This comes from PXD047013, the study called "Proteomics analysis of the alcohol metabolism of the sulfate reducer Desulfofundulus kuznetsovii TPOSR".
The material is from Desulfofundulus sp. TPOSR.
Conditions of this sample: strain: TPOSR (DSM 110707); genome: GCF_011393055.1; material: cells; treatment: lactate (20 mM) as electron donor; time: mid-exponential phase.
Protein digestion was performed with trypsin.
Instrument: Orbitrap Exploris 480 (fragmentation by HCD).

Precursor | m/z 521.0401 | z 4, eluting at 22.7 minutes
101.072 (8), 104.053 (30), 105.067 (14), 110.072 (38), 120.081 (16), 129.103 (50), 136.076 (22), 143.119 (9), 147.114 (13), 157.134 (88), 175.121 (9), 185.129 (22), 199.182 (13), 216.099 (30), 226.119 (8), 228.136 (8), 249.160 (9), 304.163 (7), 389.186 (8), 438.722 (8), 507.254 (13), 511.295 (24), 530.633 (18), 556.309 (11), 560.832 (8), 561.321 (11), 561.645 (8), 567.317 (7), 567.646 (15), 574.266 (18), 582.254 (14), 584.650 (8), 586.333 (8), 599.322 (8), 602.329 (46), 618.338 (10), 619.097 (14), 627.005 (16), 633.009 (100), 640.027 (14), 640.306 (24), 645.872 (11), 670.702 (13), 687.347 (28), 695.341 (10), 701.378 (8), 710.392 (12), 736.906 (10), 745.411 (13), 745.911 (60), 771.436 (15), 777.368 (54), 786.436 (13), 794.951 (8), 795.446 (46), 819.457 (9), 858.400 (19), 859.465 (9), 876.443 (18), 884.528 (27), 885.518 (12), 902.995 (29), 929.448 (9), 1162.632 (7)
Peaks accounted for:
y1 +R	175.121
y5	640.306
y6 +H	777.368
y6++	389.186
y7 +V	876.443
y7++	438.722
y8++ +H	507.254
y15+++	599.322
y16+++ +T	633.009
y17+++ +I	670.702
b2 +AI	185.129
a2	157.134
immonium H	110.072
immonium Y	136.076
ID: AITDRTALLLHVHTSNYR (0.90)
Monoisotopic mass: 2080.1178 Da; Intensity explained: 34%; Bonds covered: 8 of 17; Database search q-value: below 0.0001; Protein: L-seryl-tRNA(Sec) selenium transferase (selA, A0A1M6J5Z7); Location: 217-234; Measured neutral mass: 2080.131 Da